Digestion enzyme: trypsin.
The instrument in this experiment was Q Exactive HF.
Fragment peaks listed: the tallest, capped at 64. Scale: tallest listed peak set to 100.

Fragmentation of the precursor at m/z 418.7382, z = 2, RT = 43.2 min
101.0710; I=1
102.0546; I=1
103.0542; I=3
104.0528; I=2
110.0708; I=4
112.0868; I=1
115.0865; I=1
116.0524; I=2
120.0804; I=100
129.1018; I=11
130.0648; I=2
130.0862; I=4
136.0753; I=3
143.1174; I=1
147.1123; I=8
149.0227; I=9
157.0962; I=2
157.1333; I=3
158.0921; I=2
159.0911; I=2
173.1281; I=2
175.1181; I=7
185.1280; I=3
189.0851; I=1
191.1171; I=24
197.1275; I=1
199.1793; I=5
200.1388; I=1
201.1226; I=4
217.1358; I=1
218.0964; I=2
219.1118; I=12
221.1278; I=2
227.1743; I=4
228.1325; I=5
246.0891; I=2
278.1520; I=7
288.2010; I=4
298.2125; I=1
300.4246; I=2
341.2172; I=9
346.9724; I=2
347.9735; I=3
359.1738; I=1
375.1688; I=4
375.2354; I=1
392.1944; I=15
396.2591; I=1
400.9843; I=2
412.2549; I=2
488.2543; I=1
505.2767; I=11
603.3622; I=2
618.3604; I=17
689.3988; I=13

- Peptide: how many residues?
  The peptide is 7 residues long.

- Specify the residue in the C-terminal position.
  Residue: lysine (K).

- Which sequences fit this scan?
  FALINMK
Estimated probability: 0.99
Alternatives: none found

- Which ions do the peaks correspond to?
  104.05 imm M
120.08 imm F
129.10 y1-H2O+
130.09 y1-NH3+
147.11 y1+
157.13 int AL-CO
185.13 int AL
191.12 a2+
199.18 int LI-CO
200.14 int IN-CO
218.10 int NM-CO
219.11 b2+
227.17 int LI
228.13 int IN
246.09 int NM
278.15 y2+
298.21 int ALI
341.22 int LIN
359.17 int INM
375.17 y3-NH3+
392.19 y3+
412.25 int ALIN
488.25 y4-NH3+
505.28 y4+
618.36 y5+
689.40 y6+

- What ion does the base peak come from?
  At m/z 120.0804 the ion is imm F, which denotes the immonium ion of phenylalanine.